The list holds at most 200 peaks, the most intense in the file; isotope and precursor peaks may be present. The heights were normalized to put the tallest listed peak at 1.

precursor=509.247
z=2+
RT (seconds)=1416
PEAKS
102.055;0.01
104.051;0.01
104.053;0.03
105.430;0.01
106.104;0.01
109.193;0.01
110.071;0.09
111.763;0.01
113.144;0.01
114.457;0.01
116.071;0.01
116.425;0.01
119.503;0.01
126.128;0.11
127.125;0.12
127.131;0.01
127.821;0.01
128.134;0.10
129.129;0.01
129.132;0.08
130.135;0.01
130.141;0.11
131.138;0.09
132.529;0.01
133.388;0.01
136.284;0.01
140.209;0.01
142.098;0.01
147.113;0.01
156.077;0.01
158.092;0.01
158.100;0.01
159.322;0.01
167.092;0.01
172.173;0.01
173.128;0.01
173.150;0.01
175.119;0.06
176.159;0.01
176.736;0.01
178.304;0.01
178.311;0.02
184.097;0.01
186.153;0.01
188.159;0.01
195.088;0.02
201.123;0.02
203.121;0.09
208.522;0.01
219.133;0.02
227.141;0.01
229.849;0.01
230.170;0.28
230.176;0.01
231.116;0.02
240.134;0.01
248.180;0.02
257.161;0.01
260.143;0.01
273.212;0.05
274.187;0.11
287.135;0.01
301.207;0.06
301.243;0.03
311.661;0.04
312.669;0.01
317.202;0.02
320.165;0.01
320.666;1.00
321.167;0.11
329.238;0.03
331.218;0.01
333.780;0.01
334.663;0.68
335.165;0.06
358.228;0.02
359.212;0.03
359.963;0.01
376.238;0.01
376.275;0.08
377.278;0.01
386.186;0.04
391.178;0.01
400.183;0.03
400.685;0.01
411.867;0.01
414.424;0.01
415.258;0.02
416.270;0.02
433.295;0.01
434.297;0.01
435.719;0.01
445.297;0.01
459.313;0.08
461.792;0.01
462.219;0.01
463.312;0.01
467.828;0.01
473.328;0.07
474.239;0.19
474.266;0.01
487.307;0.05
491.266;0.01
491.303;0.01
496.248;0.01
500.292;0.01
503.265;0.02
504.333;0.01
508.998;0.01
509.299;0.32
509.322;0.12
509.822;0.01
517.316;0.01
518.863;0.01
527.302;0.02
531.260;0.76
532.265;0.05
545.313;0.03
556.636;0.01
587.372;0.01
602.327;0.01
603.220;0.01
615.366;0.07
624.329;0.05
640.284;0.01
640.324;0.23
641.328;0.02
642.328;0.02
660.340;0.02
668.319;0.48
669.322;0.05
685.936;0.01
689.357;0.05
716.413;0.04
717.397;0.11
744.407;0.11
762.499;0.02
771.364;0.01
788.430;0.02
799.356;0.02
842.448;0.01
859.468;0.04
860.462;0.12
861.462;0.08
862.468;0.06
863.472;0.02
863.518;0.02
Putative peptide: [TMT6plex]-EDGHMVT
P(correct): 70%
Ion assignments: 102.06 y1-18; 104.05 Imm-M; 110.07 Imm-H; 126.13 reporter ion; 127.13 reporter ion; 127.13 reporter ion; 128.13 reporter ion; 129.13 reporter ion; 129.13 reporter ion; 130.14 reporter ion; 130.14 reporter ion; 131.14 reporter ion; 167.09 GH-28 internal; 195.09 GH internal; 201.12 y2-18; 203.12 MV-28 internal; 219.13 y2; 230.17 cleaved tag; 231.12 MV internal; 331.22 a1; 334.66 b4(2+); 335.17 b4(2+) isotope; 359.21 b1; 391.18 b5-18(2+); 400.18 b5(2+); 400.69 b5(2+) isotope; 474.24 b2; 503.27 a3; 531.26 b3; 532.27 b3 isotope; 640.32 a4; 641.33 a4 isotope; 668.32 b4; 669.32 b4 isotope; 771.36 a5; 799.36 b5

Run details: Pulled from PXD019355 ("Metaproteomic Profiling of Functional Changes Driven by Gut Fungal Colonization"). The sample material stems from Mus musculus. Experimental condition: material: jejunal tissue. Proteolysis: trypsin. The fragmentation method was HCD, and the measurements were made on Orbitrap Fusion Lumos.